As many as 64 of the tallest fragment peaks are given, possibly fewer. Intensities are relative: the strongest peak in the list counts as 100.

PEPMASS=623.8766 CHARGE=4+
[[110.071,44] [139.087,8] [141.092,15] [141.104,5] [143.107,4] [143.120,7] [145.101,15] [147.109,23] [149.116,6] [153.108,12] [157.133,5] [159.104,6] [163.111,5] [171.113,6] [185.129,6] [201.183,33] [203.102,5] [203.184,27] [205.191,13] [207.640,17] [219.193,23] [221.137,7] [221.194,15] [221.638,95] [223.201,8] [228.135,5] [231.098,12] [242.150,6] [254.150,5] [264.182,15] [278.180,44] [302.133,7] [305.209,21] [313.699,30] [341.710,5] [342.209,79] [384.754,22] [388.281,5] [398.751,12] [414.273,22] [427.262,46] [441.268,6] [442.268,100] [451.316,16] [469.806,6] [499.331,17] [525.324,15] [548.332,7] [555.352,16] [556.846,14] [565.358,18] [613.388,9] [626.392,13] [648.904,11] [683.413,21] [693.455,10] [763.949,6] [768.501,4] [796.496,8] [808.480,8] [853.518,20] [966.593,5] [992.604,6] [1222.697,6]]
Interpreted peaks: 451.316 -> y1 +K[iTRAQ8plex], 565.358 -> y2 +N, 499.331 -> y3 2+ +K[iTRAQ8plex], 556.846 -> y4 2+ +D, 613.388 -> y5 2+ +I, 648.904 -> y6 2+ +A, 763.949 -> y8 2+ +TE, 442.268 -> b1 +[iTRAQ8plex]-H, 221.638 -> b1 2+, 555.352 -> b2 +L, 278.180 -> b2 2+, 626.392 -> b3 +A, 313.699 -> b3 2+, 683.413 -> b4 +G, 342.209 -> b4 2+, 796.496 -> b5 +L, 398.751 -> b5 2+, 853.518 -> b6 +G, 427.262 -> b6 2+, 966.593 -> b7 +L, 548.332 -> y2-NH3, 525.324 -> b8-H2O 2+, 414.273 -> a1, 768.501 -> a5, 157.133 -> internal LA-CO, 171.113 -> internal GL, 185.129 -> internal LA, 203.102 -> internal TE-CO, 228.135 -> internal GLG, 231.098 -> internal TE, 242.150 -> internal LAG, 302.133 -> internal TEA, 110.071 -> H immonium, 305.209 -> whole tag
Matches: {"[iTRAQ8plex]-HLAGLGLTEAIDK[iTRAQ8plex]NK[iTRAQ8plex]": "high, 99%"}
PTMs: an iTRAQ 8-plex tag on the N-terminus, an iTRAQ 8-plex tag on K13 and an iTRAQ 8-plex tag on K15
Molecular formula: C90[13C]21H190N29[15N]3O31
Calculated mass: 2491.4890 Da
Explained intensity: 68%
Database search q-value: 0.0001
Neutral mass: 2491.477 Da
Residues the ladder does not order: T8-E9

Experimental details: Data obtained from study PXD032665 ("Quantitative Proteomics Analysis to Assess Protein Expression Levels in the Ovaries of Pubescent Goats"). The origin of the sample is Capra hircus. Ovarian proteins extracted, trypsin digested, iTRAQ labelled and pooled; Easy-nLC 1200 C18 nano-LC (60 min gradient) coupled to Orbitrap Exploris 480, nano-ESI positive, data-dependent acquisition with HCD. Experimental condition: strain: Anhui white goat; material: ovary; itraq mix: prepubertal and pubertal ovaries. The digest was prepared with trypsin.